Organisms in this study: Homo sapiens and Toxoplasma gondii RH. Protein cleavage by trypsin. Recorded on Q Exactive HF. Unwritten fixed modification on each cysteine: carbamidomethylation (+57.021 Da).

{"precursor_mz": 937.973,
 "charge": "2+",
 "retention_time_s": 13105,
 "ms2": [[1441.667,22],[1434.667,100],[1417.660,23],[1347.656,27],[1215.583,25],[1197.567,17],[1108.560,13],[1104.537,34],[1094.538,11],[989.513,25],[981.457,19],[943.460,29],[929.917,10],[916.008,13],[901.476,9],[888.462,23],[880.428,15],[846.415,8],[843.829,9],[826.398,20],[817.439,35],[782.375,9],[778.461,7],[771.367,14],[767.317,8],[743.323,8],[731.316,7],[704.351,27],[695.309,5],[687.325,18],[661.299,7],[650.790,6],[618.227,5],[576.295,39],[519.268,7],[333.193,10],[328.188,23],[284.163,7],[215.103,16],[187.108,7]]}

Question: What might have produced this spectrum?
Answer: DVILSDQDTALQGWWK
Confidence: almost certain
Lower-ranked matches: n/a

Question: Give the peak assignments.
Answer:
- 1434.67: y12
- 576.30: y4
- 817.44: y6
- 1104.54: y9
- 1347.66: y11
- 704.35: y5
- 1215.58: y10-NH3
- 989.51: y8
- 328.19: b3
- 1417.66: y12-NH3
- 888.46: y7
- 687.33: y5-NH3
- 215.10: b2
- 333.19: y2
- 187.11: a2
- 519.27: y3

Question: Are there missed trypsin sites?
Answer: Missed cleavages: none.

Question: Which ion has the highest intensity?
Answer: For m/z 1434.667, the assignment is y12: the last 12 residues (SDQDTALQGWWK), charge 1+.